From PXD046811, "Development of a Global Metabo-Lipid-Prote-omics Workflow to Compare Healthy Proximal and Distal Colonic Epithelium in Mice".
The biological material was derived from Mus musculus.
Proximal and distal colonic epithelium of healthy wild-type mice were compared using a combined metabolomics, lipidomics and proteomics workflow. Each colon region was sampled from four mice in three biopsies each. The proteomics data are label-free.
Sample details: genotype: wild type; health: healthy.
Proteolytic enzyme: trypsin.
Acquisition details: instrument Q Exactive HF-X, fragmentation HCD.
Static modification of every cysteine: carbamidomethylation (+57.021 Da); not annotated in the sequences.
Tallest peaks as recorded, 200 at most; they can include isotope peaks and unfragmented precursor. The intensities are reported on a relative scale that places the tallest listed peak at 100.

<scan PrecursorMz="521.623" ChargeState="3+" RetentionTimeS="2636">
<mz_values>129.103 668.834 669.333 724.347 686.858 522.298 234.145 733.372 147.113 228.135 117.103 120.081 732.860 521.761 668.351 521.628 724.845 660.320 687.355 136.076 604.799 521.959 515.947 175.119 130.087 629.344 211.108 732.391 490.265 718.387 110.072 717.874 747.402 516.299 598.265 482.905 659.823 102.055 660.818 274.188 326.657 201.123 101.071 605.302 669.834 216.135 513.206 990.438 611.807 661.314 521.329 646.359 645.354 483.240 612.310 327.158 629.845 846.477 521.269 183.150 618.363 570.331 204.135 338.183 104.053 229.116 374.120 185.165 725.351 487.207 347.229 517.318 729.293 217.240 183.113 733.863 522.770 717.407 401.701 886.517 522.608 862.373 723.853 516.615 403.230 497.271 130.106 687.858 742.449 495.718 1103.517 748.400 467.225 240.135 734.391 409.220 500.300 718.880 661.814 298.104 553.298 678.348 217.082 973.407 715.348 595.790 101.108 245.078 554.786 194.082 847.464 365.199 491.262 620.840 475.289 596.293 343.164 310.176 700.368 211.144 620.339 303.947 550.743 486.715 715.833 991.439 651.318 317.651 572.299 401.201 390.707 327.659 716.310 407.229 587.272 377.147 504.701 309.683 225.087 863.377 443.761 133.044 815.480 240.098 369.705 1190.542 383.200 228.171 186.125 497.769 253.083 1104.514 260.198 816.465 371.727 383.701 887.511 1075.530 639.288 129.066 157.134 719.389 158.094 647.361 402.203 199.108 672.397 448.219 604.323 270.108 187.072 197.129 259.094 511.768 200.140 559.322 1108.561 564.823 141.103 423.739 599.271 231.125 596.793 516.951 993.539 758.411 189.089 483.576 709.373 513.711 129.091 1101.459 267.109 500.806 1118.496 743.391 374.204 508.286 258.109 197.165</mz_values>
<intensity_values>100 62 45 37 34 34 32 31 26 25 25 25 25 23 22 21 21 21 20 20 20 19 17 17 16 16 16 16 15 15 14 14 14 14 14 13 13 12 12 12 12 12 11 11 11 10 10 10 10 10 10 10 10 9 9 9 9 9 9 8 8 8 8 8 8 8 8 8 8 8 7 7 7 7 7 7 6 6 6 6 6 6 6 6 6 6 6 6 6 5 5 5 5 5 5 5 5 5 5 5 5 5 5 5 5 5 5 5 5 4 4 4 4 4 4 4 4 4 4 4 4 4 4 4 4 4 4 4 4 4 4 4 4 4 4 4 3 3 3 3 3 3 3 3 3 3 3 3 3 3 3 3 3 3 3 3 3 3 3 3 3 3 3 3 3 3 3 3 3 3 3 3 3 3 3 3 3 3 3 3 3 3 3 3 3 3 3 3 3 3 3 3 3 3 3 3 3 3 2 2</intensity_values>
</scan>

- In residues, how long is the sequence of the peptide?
  The peptide has 14 residues.

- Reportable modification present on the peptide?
  Modifications to report: none.

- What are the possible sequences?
  KVINDFVEKGTQGK (near certain, 99%)

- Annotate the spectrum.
  - 129.103: y1-H2O
- 522.298: prec^3+ 13C2
- 147.113: y1
- 120.081: F immonium
- 668.351: y12^2+
- 521.628: prec^3+
- 521.959: prec^3+ 13C
- 515.947: prec-NH3^3+
- 130.087: y1-NH3
- 490.265: y5
- 717.874: y13^2+
- 747.402: y7
- 102.055: E immonium
- 101.071: Q immonium
- 611.807: y11^2+
- 612.310: y11^2+ 13C
- 846.477: y8
- 618.363: y6
- 570.331: b5
- 204.135: y2
- 497.271: y9^2+
- 130.106: y1-H2O 13C
- 748.400: y7 13C
- 553.298: b5-NH3
- 101.108: a1
- 554.786: y10^2+
- 365.199: y7-H2O^2+
- 343.164: int(IND)
- 700.368: b6-NH3
- 211.144: b2-NH3
- 377.147: int(NDF)
- 309.683: y6^2+
- 228.171: b2
- 186.125: y2-H2O
- 497.769: y9^2+ 13C
- 816.465: b7
- 1108.561: y10
- 423.739: y8^2+
- 993.539: y9
- 709.373: y13-NH3^2+
- 374.204: y7^2+
Probable co-eluting peptide: SKHESM(+15.99)ISELEVR, 3+, precursor 520.93. Ions: y1 175.119, b2 216.135, y2 274.188, y3 403.230, y5 645.354, b6 716.310, y6 732.391